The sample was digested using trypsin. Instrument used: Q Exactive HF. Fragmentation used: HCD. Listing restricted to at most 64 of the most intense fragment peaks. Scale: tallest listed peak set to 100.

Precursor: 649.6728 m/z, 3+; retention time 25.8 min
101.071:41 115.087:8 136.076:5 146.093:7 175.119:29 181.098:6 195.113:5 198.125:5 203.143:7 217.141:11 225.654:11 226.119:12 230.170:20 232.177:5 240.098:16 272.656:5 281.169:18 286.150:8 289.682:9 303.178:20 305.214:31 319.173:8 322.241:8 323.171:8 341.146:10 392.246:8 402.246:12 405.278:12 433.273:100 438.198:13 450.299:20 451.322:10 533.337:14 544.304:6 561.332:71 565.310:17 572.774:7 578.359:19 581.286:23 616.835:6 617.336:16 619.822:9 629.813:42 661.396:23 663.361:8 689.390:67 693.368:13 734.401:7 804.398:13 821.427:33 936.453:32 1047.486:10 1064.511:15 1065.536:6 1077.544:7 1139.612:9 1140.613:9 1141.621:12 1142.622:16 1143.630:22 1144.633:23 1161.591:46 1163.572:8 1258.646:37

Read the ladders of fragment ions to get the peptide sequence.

Converting the precursor at m/z 649.6728 (3+) to neutral mass gives 1945.997 Da.

Reading the y ions from the C-terminus, with water plus a proton (19.018) as the start:
y1 175.119: +156.101 = R
y2 303.178: +128.059 = Q
y3 402.246: +99.068 = V
y4 565.310: +163.064 = Y
y5 693.368: +128.058 = Q
y6 821.427: +128.059 = Q
y7 936.453: +115.026 = D
y8 1064.511: +128.058 = Q
Beyond the last y ion, up to the whole peptide (MH+): 882.49 = residues left unassigned

b fragments, read from the N-terminus, starting with one proton (1.007):
b1 433.273: +432.266 = Q with the terminal +304.21
b2 561.332: +128.059 = Q
b3 689.390: +128.058 = Q

Between the cleavages of b 689.390 and y 1064.511, by the precursor mass: 194.11 = perhaps P + P

Combined: (+304.21)-QQQ[194.11 Da]QDQQYVQR. These steps give only the mass of each gap.

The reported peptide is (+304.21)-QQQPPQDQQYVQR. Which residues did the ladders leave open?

- PP: calculated 194.106, observed 194.11
Calculated mass 1945.993 Da; observed 1945.997 Da.

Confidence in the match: almost certain, 99%
Ion assignments:
y1: 175.119
y2: 303.178
y3: 402.246
y4: 565.310
y5: 693.368
y6: 821.427
y7: 936.453
y8: 1064.511
y9^2: 581.286
y10^2: 629.813
b1: 433.273
b2: 561.332
b3: 689.390
y2-NH3: 286.150
y6-NH3: 804.398
y8-NH3: 1047.486
y9-NH3^2: 572.774
b2-NH3: 544.304
a1: 405.278
a2: 533.337
a3: 661.396
int(PP): 195.113
int(QP-CO): 198.125
int(QP): 226.119
int(QPP): 323.171
int(PQD): 341.146
int(PPQD): 438.198
Q immonium: 101.071
Y immonium: 136.076
intact tag: 305.214